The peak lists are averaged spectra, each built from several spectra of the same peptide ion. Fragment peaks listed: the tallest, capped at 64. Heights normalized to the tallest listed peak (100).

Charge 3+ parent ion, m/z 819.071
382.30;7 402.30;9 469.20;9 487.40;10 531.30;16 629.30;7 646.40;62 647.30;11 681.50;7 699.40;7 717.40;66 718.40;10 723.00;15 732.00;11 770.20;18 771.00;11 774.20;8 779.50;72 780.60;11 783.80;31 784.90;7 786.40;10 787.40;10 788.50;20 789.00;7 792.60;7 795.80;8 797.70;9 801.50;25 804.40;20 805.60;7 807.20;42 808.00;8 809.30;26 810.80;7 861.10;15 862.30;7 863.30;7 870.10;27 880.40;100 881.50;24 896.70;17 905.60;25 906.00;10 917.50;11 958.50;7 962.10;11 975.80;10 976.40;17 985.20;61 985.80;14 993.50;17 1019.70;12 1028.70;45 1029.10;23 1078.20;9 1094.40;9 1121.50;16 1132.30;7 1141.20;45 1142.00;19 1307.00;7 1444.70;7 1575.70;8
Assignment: VNSVSPGYIDTDLTLYADENLR (99%)
Calculated monoisotopic mass: 2454.1914 Da
Bonds covered: 14 of 21
From protein: Sorbose reductase sou1 (sou1, Q9Y6Z9)
Location: 187-208
Protein's organism: Schizosaccharomyces pombe
Stretches of unproven order: V1-N2, P6-Y8, D10-L13, N20-L21
Marked peaks:
382.30,b4-H2O
402.30,y3
469.20,b5-H2O
487.40,b5
531.30,y4
629.30,y5-NH3
646.40,y5
647.30,y5 iso1
681.50,b13^2+
699.40,y6-H2O
717.40,y6
718.40,y6 iso1
723.00,b14-H2O^2+
732.00,b14^2+
770.20,y13^2+
779.50,b15-H2O^2+
786.40,b8-H2O
787.40,b8-NH3
788.50,b15^2+
804.40,b8
805.60,b8 iso1
861.10,b16-H2O^2+
870.10,b16^2+
880.40,y7
881.50,y7 iso1
896.70,b17-H2O^2+
905.60,b17^2+
917.50,b9
985.20,y17^2+
993.50,y8
1019.70,y18-H2O^2+
1028.70,y18^2+
1078.20,y19^2+
1121.50,y20^2+
1132.30,b21-H2O^2+
1141.20,b21^2+
1444.70,b14-H2O
1575.70,b15

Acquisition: The specimen is from Schizosaccharomyces pombe. The method of fragmentation was CID. The fragment scans are low resolution (about ±0.5 m/z).